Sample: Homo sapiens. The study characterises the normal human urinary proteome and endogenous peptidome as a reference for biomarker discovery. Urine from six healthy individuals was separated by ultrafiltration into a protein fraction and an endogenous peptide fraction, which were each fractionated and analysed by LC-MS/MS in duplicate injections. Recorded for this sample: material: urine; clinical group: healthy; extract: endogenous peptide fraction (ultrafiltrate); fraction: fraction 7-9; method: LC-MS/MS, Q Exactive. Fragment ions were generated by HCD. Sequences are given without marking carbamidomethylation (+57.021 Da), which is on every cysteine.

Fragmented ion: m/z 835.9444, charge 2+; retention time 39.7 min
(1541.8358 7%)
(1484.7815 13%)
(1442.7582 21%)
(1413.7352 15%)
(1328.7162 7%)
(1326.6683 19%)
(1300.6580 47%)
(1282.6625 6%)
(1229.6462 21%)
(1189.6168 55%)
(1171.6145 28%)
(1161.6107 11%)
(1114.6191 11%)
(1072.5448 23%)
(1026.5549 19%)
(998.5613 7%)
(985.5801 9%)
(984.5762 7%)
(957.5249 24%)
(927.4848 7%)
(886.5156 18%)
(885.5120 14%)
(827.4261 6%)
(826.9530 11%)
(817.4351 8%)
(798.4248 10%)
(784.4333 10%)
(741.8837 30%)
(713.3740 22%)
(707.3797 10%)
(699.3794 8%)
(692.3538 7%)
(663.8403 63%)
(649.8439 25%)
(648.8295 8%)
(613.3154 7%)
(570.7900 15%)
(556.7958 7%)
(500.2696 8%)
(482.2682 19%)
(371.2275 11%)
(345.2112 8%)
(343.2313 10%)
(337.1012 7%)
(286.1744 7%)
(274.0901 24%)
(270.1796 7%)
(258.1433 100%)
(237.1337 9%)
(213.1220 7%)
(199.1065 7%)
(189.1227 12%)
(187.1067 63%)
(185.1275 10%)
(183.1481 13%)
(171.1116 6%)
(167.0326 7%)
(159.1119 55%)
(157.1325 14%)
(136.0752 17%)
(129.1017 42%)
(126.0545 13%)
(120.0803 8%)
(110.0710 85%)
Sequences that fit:
  SVAIEVDGRVYHVGLG (confidence 0.99)
Molecular formula: C74H119N21O23
Monoisotopic mass: 1669.8788 Da
Error: -2.7 ppm
Share of listed intensity explained: 69%
Protein match: Extracellular sulfatase Sulf-2 (SULF2, Q8IWU5)
Location: 539-554
Residues whose order the peaks leave open: S1-V2, G8-R9
Matched peaks: 110.07 = Imm-H, 136.08 = Imm-Y, 157.13 = internal AI-28, 159.11 = a2, 171.11 = y2-18, 185.13 = internal AI, 187.11 = b2, 189.12 = y2, 237.13 = internal HV, 258.14 = b3, 270.18 = internal VGL, 343.23 = a4, 345.21 = y4, 371.23 = b4, 482.27 = y5, 500.27 = b5, 663.84 = b12^2+, 707.38 = y13^2+, 713.37 = b13^2+, 741.88 = b14^2+, 798.42 = b15^2+, 827.43 = prec-17^2+, 927.48 = b9, 957.52 = y9, 998.56 = a10, 1026.55 = b10, 1072.54 = y10, 1171.61 = y11, 1189.62 = b11, 1300.66 = y12, 1326.67 = b12, 1413.74 = y13, 1484.78 = y14